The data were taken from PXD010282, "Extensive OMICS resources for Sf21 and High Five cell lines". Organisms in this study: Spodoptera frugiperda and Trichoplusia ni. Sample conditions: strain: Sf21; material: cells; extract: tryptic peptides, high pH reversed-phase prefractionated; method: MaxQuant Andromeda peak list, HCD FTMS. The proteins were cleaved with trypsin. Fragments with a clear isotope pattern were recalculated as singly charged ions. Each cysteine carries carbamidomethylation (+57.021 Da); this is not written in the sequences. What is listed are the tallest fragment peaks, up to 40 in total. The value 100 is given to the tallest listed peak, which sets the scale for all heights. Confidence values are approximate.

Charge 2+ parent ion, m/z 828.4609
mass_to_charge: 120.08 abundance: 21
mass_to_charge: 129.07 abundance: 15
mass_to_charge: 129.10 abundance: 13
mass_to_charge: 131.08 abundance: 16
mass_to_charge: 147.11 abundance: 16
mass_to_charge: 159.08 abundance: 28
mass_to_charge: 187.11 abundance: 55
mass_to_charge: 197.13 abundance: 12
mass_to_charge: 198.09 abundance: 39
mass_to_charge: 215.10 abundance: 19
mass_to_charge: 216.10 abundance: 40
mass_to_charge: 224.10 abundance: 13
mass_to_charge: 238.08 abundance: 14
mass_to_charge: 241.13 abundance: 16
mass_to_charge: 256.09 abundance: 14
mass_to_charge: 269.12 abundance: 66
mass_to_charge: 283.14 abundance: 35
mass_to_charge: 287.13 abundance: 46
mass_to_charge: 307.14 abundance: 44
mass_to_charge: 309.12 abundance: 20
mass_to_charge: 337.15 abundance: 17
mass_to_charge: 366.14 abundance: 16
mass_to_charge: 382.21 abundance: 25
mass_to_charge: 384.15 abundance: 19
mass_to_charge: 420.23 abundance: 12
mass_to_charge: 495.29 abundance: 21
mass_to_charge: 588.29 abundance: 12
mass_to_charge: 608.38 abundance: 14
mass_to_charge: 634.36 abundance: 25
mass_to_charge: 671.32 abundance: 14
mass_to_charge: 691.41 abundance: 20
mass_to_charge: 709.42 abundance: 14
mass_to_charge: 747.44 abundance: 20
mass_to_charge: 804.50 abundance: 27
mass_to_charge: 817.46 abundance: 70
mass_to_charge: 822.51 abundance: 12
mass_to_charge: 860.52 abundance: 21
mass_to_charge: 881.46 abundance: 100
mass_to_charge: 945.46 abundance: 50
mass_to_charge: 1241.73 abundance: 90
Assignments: 147.11 (y1); 307.14 (y2); 420.23 (y3); 634.36 (y5); 747.44 (y6); 860.52 (y7); 1241.73 (y11); 129.07 (b2); 216.10 (b3); 287.13 (b4); 129.10 (y1-H2O); 198.09 (b3-H2O); 269.12 (b4-H2O); 283.14 (int. QPG); 382.21 (int. PGQV); 495.29 (int. PGQVL)
Top hit: GASAQPGQVLLTLICK
Confidence: confident
Chemical formula: C72H126N20O22S; Theoretical neutral mass: 1654.9076 Da; Precursor mass error: -0.2 ppm; Share of listed intensity explained: 46%; Backbone bonds with an ion: 10 of 15; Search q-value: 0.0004; Measured neutral mass: 1654.907 Da; Residues the ladder does not order: G1-A2, P6-V9, T12-L13